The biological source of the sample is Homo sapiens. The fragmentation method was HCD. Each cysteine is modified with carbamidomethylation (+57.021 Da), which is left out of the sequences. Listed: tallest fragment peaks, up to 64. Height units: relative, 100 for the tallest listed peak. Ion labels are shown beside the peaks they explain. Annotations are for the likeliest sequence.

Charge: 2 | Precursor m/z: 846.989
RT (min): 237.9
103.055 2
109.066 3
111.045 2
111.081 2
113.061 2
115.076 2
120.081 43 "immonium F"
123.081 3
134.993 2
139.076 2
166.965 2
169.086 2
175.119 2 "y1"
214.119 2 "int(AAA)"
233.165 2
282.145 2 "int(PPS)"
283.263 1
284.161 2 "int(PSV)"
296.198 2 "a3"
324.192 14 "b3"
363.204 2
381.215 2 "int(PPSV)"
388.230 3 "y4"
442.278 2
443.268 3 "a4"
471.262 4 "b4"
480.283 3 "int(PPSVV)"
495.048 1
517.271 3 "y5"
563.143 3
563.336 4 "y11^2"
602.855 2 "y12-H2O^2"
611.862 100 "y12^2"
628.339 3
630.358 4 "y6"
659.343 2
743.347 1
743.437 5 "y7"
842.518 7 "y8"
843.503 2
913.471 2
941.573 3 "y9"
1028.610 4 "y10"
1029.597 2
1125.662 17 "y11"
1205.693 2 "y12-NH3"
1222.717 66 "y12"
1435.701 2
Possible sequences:
  (pyro)-QVLFPPSVVLLEAAAR	confident, 99%
Mods: cyclisation to pyroglutamate on the N-terminus
Formula: C80H129N19O21
Explained intensity: 86%
Protein: Protein phosphatase 1 regulatory subunit 16A (PPP1R16A, Q96I34)
Protein positions: 66-81